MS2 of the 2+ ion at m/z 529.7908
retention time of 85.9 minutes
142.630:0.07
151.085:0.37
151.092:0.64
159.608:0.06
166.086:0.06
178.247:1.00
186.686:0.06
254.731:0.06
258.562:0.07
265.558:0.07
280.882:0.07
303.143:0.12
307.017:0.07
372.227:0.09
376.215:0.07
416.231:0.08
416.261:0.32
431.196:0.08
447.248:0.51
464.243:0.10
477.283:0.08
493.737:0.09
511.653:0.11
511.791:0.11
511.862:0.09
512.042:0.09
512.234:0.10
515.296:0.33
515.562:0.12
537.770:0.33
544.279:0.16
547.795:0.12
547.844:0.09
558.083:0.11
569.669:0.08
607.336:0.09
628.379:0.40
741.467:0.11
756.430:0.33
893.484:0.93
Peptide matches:
1. GEMIIVLHF 0.99
Elemental formula: C50H79N11O12S | Precursor error: +3.8 ppm | Matched intensity: 40% | Backbone bonds with an ion: 6 of 8 | From protein: FACT complex subunit SPT16 (SUPT16H, Q9Y5B9) | Organism: Homo sapiens | Residues the ladder does not order: G1-M3
Fragment ions: 166.086: y1, 303.143: y2, 416.231: y3, 431.196: b4, 447.248: b8^2, 515.296: y4, 544.279: b5, 628.379: y5, 741.467: y6, 756.430: b7, 893.484: b8

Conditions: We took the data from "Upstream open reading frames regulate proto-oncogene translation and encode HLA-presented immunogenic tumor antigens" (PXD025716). The sample material stems from Homo sapiens. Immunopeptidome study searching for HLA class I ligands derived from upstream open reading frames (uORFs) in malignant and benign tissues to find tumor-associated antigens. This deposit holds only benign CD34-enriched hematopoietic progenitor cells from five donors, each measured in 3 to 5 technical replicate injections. No protease was added before measurement. How were the ions fragmented? By CID.